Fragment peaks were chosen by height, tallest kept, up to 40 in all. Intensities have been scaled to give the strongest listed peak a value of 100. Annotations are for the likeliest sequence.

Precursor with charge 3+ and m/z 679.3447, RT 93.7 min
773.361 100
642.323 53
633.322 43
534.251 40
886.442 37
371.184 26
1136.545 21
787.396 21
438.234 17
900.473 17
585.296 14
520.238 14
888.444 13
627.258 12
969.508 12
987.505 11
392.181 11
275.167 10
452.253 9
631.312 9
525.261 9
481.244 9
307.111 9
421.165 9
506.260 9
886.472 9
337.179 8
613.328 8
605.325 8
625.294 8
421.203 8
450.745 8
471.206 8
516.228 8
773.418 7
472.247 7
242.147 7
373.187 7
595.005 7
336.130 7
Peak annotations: [(275.167, "y2"), (438.234, "y3"), (585.296, "y4"), (642.323, "y5"), (773.361, "y6"), (886.442, "y7"), (525.261, "y8^2+"), (1136.545, "y9"), (242.147, "b2"), (371.184, "b3"), (534.251, "b4"), (633.322, "b5"), (787.396, "b7"), (900.473, "b8"), (987.505, "b9"), (421.203, "y3-NH3"), (625.294, "y5-NH3"), (969.508, "b9-H2O"), (506.260, "a4"), (605.325, "a5"), (392.181, "internal EYV"), (520.238, "internal QEYV")]
Peptide: IQEYVPGISYIMGFYQK
Chance of being right: 0.99
Mods: none
Elemental formula: C97H142N20O26S
Theoretical neutral mass: 2035.0125 Da
Mass error: -0.1 ppm
Share of listed intensity explained: 77%
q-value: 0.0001
Neutral mass: 2035.012 Da
Stretches of unproven order: I1-Q2, P6-G7, Q16-K17

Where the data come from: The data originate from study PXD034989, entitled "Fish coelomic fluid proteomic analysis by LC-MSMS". The sample was digested using trypsin. Acquisition instrument: timsTOF Pro.